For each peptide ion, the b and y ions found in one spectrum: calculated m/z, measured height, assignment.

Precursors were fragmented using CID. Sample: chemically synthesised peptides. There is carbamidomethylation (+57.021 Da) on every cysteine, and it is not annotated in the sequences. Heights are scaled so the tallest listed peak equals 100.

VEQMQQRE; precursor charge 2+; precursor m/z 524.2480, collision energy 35
819.378 [100] [y6+],
410.193 [92] [y6++],
229.118 [75] [b2+],
432.220 [72] [y3+],
560.279 [64] [y4+],
450.721 [57] [b7++],
691.319 [55] [y5+],
357.177 [34] [b3+],
304.162 [32] [y2+],
474.714 [30] [y7++],
488.217 [30] [b4+],
616.276 [28] [b5+],
900.436 [26] [b7+],
744.334 [11] [b6+],
948.420 [9] [y7+],
280.643 [4] [y4++]

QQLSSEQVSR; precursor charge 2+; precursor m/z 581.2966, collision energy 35
792.385 [100] [y7+],
705.353 [73] [y6+],
262.151 [64] [y2+],
353.180 [64] [y6++],
489.278 [45] [y4+],
905.469 [45] [y8+],
361.219 [36] [y3+],
618.321 [36] [y5+],
453.238 [27] [y8++]

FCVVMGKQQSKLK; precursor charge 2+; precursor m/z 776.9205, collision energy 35
703.868 [100] [b12++],
1047.598 [99] [y9+],
916.557 [95] [y8+],
1146.666 [59] [y10+],
407.175 [51] [b3+],
731.441 [43] [y6+],
308.106 [35] [b2+],
1245.735 [27] [y11+],
694.305 [26] [b6+],
506.243 [22] [b4+],
623.371 [22] [y11++],
1293.644 [18] [b11+],
859.536 [16] [y7+],
1078.517 [14] [b9+],
1165.549 [13] [b10+],
475.324 [11] [y4+],
573.837 [11] [y10++],
603.382 [11] [y5+],
637.284 [10] [b5+],
260.197 [9] [y2+],
950.459 [9] [b8+],
524.303 [8] [y9++],
647.326 [7] [b11++],
388.292 [5] [y3+],
822.400 [5] [b7+],
1406.728 [4] [b12+],
430.272 [3] [y7++],
458.782 [3] [y8++],
583.278 [2] [b10++],
411.704 [1] [b7++]

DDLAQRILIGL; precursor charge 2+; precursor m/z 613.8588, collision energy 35
519.801 [100] [b9++],
925.510 [54] [b8+],
548.311 [34] [b10++],
1038.594 [31] [b9+],
463.259 [25] [b8++],
812.535 [17] [y7+],
302.207 [15] [y3+],
415.292 [8] [y4+],
189.123 [5] [y2+],
684.477 [5] [y6+],
528.376 [4] [y5+],
699.342 [4] [b6+],
883.572 [4] [y8+],
344.145 [3] [b3+],
498.832 [3] [y9++],
543.241 [2] [b5+],
1095.616 [2] [b10+],
406.717 [1] [b7++]

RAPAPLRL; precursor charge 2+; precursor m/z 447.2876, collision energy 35
381.740 [100] [b7++],
666.430 [48] [y6+],
396.235 [44] [b4+],
737.467 [39] [y7+],
606.372 [35] [b6+],
228.146 [14] [b2+],
333.719 [11] [y6++],
498.340 [10] [y4+],
247.148 [6] [b5++],
369.237 [4] [y7++],
762.473 [4] [b7+],
288.203 [3] [y2+],
303.690 [3] [b6++],
325.198 [2] [b3+],
493.288 [2] [b5+],
569.377 [2] [y5+],
132.102 [1] [y1+],
401.287 [1] [y3+]

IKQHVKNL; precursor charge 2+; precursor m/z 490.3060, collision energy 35
433.764 [100] [y7++],
473.308 [64] [y4+],
424.759 [42] [b7++],
606.372 [39] [b5+],
734.467 [32] [b6+],
374.240 [28] [y3+],
738.426 [27] [y6+],
610.367 [26] [y5+],
246.145 [18] [y2+],
507.304 [17] [b4+],
242.186 [15] [b2+],
367.737 [12] [b6++],
370.245 [12] [b3+],
866.521 [5] [y7+],
303.690 [2] [b5++],
305.687 [2] [y5++],
848.510 [1] [b7+]

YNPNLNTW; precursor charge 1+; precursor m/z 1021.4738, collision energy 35
744.367 [100] [y6+],
817.384 [30] [b7+],
602.293 [22] [b5+],
716.336 [13] [b6+],
489.209 [2] [b4+],
533.272 [1] [y4+],
858.410 [1] [y7+]

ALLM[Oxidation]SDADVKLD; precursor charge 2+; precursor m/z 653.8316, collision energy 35
932.439 [100] [b9+],
375.224 [74] [y3+],
587.313 [59] [b11++],
561.771 [44] [y10++],
1060.534 [43] [b10+],
862.415 [26] [y8+],
530.771 [18] [b10++],
1009.451 [18] [y9+],
474.292 [17] [y4+],
833.371 [16] [b8+],
445.248 [14] [b4+],
247.129 [13] [y2+],
589.319 [12] [y5+],
718.344 [11] [b7+],
775.383 [9] [y7+],
532.280 [8] [b5+],
1122.535 [8] [y10+],
618.313 [7] [y11++],
298.213 [6] [b3+],
660.356 [5] [y6+],
505.229 [4] [y9++],
431.711 [2] [y8++],
1173.618 [1] [b11+]

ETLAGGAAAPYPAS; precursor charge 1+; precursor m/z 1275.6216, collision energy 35
1002.489 [100] [b11+],
742.373 [87] [b9+],
1170.579 [64] [b13+],
534.256 [57] [y5+],
605.293 [38] [y6+],
671.336 [14] [b8+],
861.410 [12] [y10+],
676.330 [11] [y7+],
932.447 [8] [y11+],
1045.531 [7] [y12+],
1099.542 [7] [b12+],
839.426 [5] [b10+],
747.367 [4] [y8+],
804.389 [4] [y9+],
437.203 [3] [y4+],
600.299 [3] [b7+]